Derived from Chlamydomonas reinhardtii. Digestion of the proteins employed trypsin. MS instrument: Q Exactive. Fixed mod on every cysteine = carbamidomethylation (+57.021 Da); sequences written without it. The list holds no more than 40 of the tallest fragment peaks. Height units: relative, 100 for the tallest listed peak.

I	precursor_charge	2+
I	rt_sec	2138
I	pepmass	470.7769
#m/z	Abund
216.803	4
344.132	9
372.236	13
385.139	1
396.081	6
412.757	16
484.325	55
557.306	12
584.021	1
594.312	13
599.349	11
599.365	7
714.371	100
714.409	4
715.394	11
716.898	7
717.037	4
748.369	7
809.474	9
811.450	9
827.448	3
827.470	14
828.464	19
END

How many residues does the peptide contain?
The peptide is 8 residues long.

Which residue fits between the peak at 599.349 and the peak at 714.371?
Gap: 115.022 | Match: aspartate (D) | Residue mass: 115.027

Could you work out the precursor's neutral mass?
(m/z − 1.00728) × 2 = 939.539 Da.

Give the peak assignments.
{"484.325": "y4+", "599.349": "y5+", "714.371": "y6+", "827.470": "y7+"}

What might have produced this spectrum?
{"LLDDLVPR": "near certain, 99%"}

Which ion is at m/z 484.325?
That peak, m/z 484.325, is y4+: the last 4 residues (LVPR), charge 1+.

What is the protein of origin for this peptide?
Uncharacterized protein (CHLRE_17g743597v5, A0A2K3CRX4), residues 87 to 94.